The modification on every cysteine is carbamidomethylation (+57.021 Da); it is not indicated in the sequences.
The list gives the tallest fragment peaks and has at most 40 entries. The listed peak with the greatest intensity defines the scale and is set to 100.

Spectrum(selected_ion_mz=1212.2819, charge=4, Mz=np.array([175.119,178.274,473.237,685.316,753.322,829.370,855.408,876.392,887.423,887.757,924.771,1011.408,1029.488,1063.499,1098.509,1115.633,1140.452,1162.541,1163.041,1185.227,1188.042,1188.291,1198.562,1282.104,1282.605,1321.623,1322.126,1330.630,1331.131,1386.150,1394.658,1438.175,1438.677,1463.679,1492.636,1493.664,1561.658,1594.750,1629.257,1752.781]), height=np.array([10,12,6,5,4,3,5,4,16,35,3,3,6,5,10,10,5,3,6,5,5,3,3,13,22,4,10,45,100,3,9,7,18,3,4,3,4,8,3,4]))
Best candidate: no reliable match
Observed mass: 4845.098 Da

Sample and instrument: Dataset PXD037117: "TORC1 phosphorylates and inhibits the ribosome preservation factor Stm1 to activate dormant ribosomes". The study's record names Saccharomyces cerevisiae and Homo sapiens. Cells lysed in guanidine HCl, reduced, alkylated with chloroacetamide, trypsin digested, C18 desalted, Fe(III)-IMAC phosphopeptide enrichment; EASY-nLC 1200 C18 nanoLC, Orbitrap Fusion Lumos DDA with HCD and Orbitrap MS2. Sample details: extract: phosphopeptides (Fe(III)-IMAC enrichment). These spectra were measured on Orbitrap Fusion Lumos.